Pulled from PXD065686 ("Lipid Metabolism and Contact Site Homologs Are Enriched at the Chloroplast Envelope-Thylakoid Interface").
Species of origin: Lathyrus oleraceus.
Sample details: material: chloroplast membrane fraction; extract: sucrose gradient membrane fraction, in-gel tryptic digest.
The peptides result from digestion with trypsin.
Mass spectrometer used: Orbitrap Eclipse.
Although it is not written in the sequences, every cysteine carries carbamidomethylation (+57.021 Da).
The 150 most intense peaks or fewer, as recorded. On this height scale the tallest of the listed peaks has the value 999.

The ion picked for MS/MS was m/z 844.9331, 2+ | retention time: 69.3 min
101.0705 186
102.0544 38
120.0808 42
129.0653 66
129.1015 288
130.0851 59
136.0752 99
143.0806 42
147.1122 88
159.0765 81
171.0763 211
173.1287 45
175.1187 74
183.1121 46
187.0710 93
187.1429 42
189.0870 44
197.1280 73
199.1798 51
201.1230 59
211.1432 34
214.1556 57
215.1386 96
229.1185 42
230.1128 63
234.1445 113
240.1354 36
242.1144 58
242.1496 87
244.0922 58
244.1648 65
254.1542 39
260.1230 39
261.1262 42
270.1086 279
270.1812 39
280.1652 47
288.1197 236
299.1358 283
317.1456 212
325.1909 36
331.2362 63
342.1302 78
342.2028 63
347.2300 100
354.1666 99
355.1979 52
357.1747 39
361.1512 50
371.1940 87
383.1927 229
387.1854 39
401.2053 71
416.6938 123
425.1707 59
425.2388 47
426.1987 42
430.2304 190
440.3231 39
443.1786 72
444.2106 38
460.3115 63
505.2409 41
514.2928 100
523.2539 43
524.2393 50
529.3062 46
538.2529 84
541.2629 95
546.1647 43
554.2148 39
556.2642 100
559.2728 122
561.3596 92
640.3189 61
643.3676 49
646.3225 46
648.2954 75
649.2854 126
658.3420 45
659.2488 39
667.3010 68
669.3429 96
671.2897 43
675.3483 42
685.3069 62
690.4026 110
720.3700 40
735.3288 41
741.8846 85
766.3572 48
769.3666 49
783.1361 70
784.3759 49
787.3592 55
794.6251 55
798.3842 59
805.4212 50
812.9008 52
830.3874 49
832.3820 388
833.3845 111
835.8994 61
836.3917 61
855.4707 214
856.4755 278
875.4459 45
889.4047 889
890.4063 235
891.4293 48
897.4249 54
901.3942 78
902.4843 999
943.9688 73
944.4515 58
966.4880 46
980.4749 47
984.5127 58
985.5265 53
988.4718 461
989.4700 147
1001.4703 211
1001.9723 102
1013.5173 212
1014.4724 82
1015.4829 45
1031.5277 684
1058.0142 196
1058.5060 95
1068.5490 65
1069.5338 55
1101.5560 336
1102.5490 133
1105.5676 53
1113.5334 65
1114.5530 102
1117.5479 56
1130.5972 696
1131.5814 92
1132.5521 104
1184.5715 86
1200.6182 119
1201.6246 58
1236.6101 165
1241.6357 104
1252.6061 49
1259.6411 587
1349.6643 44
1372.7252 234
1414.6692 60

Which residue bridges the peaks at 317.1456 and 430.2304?
Observed 113.0848, residue mass 113.0841, matched to leucine or isoleucine (L/I).

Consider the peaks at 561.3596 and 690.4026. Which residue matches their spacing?
They sit 129.0430 apart, and that matches glutamate (E) (residue mass 129.0426).

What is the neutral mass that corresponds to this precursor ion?
It comes to 1687.852 Da, via (m/z − 1.00728) × 2.

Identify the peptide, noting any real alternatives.
STQLEVEPDETILSK
P(correct): 0.99

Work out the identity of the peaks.
101.0705,immonium Q
102.0544,immonium E
129.1015,y1-H2O
130.0851,y1-NH3
147.1122,y1
171.0763,b2-H2O
189.0870,b2
234.1445,y2
299.1358,b3-H2O
317.1456,b3
342.1302,EPD internal
342.2028,LEV internal
347.2300,y3
371.1940,QLE internal
430.2304,b4
443.1786,PDET internal
460.3115,y4
541.2629,b5-H2O
556.2642,PDETI internal
559.2728,b5
561.3596,y5
658.3420,b6
669.3429,PDETIL internal
690.4026,y6
741.8846,y13-H2O²⁺
769.3666,b7-H2O
805.4212,y7
902.4843,y8
1013.5173,y9-H2O
1031.5277,y9
1130.5972,y10
1241.6357,y11-H2O
1259.6411,y11
1372.7252,y12

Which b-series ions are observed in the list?
b2, b3, b4, b5 and b6.

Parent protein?
Ferulic acid decarboxylase 1 (KIW84_046432, A0A9D5AY76, Pisum sativum), residues 56 to 70.

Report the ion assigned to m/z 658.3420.
The ion observed at m/z 658.3420 is b6. It represents the first 6 residues (STQLEV), charge 1+.

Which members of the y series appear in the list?
y1, y2, y3, y4, y5, y6, y7, y8, y9, y10, y11 and y12.